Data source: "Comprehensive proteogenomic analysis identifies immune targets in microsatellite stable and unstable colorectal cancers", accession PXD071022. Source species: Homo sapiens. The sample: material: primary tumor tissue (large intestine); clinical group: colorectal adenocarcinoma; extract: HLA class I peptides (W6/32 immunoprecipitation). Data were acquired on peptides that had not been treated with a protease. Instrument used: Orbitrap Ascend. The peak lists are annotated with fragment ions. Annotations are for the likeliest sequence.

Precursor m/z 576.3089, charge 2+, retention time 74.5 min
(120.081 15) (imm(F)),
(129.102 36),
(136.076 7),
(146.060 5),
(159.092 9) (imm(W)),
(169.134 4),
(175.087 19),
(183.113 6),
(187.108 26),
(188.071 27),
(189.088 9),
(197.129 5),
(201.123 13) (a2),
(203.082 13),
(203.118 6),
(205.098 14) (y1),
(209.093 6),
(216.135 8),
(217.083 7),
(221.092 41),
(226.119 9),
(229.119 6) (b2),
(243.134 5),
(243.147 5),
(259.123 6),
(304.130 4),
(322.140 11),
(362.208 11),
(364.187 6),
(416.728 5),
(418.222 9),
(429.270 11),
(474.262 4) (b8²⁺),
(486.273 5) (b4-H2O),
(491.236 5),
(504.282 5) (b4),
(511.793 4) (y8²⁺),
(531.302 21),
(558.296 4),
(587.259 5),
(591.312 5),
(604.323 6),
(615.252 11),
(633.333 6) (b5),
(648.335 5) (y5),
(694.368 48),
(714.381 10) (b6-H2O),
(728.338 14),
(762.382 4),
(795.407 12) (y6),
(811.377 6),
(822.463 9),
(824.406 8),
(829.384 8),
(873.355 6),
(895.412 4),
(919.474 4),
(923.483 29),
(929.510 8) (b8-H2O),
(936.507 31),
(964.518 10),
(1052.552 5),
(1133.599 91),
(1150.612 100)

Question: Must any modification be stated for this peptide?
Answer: No modifications to list.

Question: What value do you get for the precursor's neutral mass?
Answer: 1150.603 Da; that is (m/z − 1.00728) times 2.

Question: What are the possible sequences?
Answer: EVKFEVSKW - high, 99%